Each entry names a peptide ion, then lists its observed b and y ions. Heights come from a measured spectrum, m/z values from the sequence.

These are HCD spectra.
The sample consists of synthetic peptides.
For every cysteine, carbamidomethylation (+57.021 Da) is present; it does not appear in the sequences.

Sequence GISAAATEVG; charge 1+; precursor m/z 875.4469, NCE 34
258.145|100 (b3)
329.182|97 (b4)
400.219|95 (b5)
171.113|78 (b2)
471.256|73 (b6)
175.108|41 (y2)
572.304|38 (b7)
701.346|30 (b8)

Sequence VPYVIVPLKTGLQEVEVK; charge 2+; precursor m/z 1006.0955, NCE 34
360.192|100 (b3)
1340.778|78 (y12)
572.344|69 (b5)
459.260|55 (b4)
671.413|23 (b6)
197.128|18 (b2)
1439.847|17 (y13)
1002.547|13 (y9)
246.181|11 (y2)
670.893|10 (y12 2+)
474.292|9 (y4)
901.499|8 (y8)
1552.931|8 (y14)
1130.642|7 (y10)
375.224|6 (y3)
956.561|6 (y17 2+)
147.113|5 (y1)
720.427|5 (y13 2+)
731.393|4 (y6)
603.335|3 (y5)
826.503|3 (y15 2+)
1243.726|3 (y11)
565.824|2 (y10 2+)
769.453|2 (b14 2+)
776.969|2 (y14 2+)
844.477|2 (y7)
908.035|2 (y16 2+)
1537.899|2 (b14)
1651.999|2 (y15)
1815.063|2 (y16)

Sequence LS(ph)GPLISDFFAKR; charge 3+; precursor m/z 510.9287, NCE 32
870.447|100 (y7)
983.531|36 (y8)
668.388|21 (y5)
783.415|19 (y6)
492.269|17 (y8 2+)
521.319|16 (y4)
435.727|13 (y7 2+)
597.338|13 (y10 2+)
374.251|12 (y3)
1096.615|11 (y9)
334.698|10 (y5 2+)
175.119|9 (y1)
548.811|6 (y9 2+)
625.848|5 (y11 2+)
281.090|3 (b2)
303.214|3 (y2)
261.163|2 (y4 2+)
392.211|2 (y6 2+)
548.248|2 (b5)
709.347|1 (y12 2+)

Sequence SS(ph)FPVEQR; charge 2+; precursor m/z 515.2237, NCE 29
628.341|100 (y5)
314.674|36 (y5 2+)
531.289|11 (y4)
303.178|7 (y2)
432.220|7 (y3)
775.410|4 (y6)
388.208|3 (y6 2+)
175.119|2 (y1)
255.038|2 (b2)

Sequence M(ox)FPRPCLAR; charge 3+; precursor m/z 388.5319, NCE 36
616.324|100 (y5)
435.242|75 (y7 2+)
175.119|64 (y1)
519.271|15 (y4)
308.665|14 (y5 2+)
359.240|12 (y3)
386.716|12 (y6 2+)
246.156|11 (y2)
508.777|7 (y8 2+)
495.238|2 (b8 2+)

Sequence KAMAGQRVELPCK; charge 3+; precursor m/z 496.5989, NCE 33
680.347|100 (y12 2+)
404.196|69 (y3)
644.829|66 (y11 2+)
579.308|35 (y10 2+)
542.800|26 (b10 2+)
147.113|23 (y1)
307.143|20 (y2)
486.258|15 (b9 2+)
543.790|15 (y9 2+)
517.280|12 (y4)
200.139|6 (b2)
591.327|6 (b11 2+)
671.342|6 (b12 2+)
1157.609|5 (y10)
745.391|4 (y6)
1084.593|4 (b10)
1086.572|4 (y9)
459.238|3 (b5)
646.323|3 (y5)
331.180|2 (b3)
402.217|2 (b4)
971.509|2 (b9)
421.737|1 (b8 2+)

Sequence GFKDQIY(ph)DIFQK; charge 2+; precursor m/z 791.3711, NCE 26
689.326|100 (y10 2+)
1249.550|74 (y9)
893.380|42 (y6)
535.324|39 (y4)
422.240|38 (y3)
448.219|32 (b4)
1160.502|31 (b9)
1047.418|29 (b8)
1307.571|29 (b10)
1006.465|28 (y7)
147.113|23 (y1)
275.171|21 (y2)
576.278|18 (b5)
1435.629|17 (b11)
650.351|14 (y5)
1134.523|14 (y8)
762.860|10 (y11 2+)
333.192|9 (b3)
932.391|9 (b7)
580.755|4 (b9 2+)
654.289|3 (b10 2+)

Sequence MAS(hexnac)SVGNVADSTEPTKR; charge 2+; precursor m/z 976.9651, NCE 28
875.926|100 (y15 2+)
1274.634|14 (y12)
1004.501|13 (y9)
1750.845|13 (y15)
818.437|11 (y7)
501.314|8 (y4)
933.464|5 (y8)
175.119|3 (y1)
637.820|3 (y12 2+)
687.355|3 (y13 2+)
730.871|3 (y14 2+)
1103.569|3 (y10)
1217.612|3 (y11)
1373.702|2 (y13)
203.085|1 (b2)
630.357|1 (y5)